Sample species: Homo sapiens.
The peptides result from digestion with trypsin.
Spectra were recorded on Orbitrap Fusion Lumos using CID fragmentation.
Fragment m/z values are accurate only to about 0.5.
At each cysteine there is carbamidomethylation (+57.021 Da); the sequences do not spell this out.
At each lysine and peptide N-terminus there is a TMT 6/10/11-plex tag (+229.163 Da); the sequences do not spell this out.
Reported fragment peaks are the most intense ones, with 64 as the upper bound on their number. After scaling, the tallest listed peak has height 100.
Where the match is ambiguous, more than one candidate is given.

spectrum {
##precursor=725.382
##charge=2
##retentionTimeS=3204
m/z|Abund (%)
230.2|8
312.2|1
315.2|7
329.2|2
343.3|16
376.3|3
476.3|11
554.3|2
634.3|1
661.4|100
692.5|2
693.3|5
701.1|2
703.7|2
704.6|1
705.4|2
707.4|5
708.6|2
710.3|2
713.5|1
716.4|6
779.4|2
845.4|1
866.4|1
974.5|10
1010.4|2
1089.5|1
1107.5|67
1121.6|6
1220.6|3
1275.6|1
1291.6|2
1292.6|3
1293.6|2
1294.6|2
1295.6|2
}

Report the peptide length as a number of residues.
Residue count: 12.

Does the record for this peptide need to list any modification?
None to report.

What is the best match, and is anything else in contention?
LPGSSSSEFPGR
Conf.: 99%

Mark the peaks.
1107.5 is y11; 343.3 is b1; 476.3 is y4; 974.5 is b8; 315.2 is a1; 1121.6 is b9; 716.4 is p-H2O(2+); 692.5 is y6; 554.3 is y11(2+); 329.2 is y3; 1089.5 is y11-H2O